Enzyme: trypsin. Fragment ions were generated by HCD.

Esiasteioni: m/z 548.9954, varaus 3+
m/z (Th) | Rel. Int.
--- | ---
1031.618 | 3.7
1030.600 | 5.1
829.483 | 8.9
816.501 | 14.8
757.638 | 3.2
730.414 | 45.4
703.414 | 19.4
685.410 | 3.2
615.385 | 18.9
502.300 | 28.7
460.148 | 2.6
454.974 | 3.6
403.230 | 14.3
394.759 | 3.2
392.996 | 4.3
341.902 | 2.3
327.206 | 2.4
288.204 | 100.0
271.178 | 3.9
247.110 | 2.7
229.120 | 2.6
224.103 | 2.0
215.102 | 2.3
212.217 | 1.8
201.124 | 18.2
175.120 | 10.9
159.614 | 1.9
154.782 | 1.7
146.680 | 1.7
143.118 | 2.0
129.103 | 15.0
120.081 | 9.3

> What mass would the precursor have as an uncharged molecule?
1643.964 Da, from (m/z − 1.00728) × 3.

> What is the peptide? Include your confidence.
1) IKVAFSGLVDIVDIR: 98%

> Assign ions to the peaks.
120.081 (Imm-F), 175.120 (y1), 201.124 (internal DI-28), 215.102 (internal VD), 229.120 (internal DI), 271.178 (y2-17), 288.204 (y2), 403.230 (y3), 502.300 (y4), 615.385 (y5), 685.410 (b7-18), 703.414 (b7), 730.414 (y6), 816.501 (b8), 829.483 (y7), 1030.600 (b10)

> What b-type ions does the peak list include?
b7, b8 and b10.